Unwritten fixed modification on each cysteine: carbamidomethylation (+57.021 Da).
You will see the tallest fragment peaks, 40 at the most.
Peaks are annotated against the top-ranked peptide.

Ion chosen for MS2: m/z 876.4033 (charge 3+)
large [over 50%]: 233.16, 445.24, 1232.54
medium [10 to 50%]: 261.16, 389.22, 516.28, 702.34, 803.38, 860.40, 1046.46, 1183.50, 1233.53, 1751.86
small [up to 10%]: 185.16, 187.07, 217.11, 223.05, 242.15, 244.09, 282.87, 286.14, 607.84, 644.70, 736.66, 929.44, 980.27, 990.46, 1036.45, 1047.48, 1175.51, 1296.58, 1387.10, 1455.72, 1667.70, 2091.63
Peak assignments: y(4) = 445.24, y(5) +A = 516.28, y(7) +GE = 702.34, y(8) +T = 803.38, y(9) +G = 860.40, y(11) +GE = 1046.46, y(12) +E = 1175.51, y(13) +G = 1232.54, b(2) +FI = 261.16, b(3) +Q = 389.22, b(10) = 1183.50, b(11) +L = 1296.58, y(2)-NH3 = 217.11, a(2) = 233.16, internal GE = 187.07, internal GEG = 244.09, internal VGE = 286.14
Plausible peptides:
1) FIQMTDKGDM[Oxidation]LVGEGEGTGEAPNSK (55%)
2) FIQM[Oxidation]TDKGDMLVGEGEGTGEAPNSK (45%)
Same sequence; the site is what is uncertain.
Protein: Uncharacterized protein (NVIE_026960, A0A060HND6)
Protein's organism: Nitrososphaera viennensis

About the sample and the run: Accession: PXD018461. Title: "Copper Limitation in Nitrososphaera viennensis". The sample derives from Nitrososphaera viennensis EN76. The study examines how the soil ammonia-oxidizing archaeon Nitrososphaera viennensis responds to copper limitation induced by the chelator TETA. Transcriptomics compared copper-limited and copper-replete cultures. Proteomics covered only two copper-limited cultures harvested on day 13, with no control proteomes. Sample details: strain: EN76; material: cells; treatment: copper limitation (TETA chelator); time: 13 days; extract: TRIzol protein extract. Peptides were generated by digestion with trypsin. MS used: Q Exactive Plus. Where isotope peaks gave a fragment's charge, it was converted to its singly charged m/z.